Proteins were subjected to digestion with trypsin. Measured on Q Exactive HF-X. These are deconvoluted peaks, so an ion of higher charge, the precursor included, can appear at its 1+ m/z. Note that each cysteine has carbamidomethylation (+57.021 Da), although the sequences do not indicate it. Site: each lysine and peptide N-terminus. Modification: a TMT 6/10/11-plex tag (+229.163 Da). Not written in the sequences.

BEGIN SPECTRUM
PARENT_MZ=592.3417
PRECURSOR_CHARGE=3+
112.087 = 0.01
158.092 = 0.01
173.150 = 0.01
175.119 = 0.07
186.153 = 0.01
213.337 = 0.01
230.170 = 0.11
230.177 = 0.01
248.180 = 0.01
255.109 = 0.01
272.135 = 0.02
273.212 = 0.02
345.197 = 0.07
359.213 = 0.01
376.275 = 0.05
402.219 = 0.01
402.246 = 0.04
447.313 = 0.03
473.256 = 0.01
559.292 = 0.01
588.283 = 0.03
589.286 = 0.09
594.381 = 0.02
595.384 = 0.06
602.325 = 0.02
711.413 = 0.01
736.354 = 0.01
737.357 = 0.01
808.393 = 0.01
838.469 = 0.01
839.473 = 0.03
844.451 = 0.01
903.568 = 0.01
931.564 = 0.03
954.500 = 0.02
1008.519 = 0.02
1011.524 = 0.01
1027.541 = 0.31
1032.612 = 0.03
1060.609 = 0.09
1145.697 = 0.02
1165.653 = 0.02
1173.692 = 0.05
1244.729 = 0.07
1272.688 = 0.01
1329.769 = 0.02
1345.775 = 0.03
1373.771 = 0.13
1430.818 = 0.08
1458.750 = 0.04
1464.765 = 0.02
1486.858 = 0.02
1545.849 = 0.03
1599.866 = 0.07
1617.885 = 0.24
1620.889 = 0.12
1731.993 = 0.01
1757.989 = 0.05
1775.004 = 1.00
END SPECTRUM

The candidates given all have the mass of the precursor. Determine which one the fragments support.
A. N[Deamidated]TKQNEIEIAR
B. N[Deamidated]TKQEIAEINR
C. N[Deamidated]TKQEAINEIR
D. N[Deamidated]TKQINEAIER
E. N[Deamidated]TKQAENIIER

Pick B, N[Deamidated]TKQEIAEINR. Matches among the b and y ions: 6 for A, 13 for B, 8 for C, 6 for D and 6 for E.

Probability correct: 0.99
Assignments:
175.119	y(1)
402.246	y(3)
602.325	y(5)
844.451	y(7)
1329.769	y(9)
1430.818	y(10)
345.197	b(1)
931.564	b(4)
1060.609	b(5)
1173.692	b(6)
1244.729	b(7)
1373.771	b(8)
1486.858	b(9)
158.092	y(1)-17
272.135	y(2)-17
954.500	y(8)-18
903.568	a(4)
1032.612	a(5)
1145.697	a(6)
1345.775	a(8)
1775.004	parent
112.087	immonium R-17
230.170	tag ion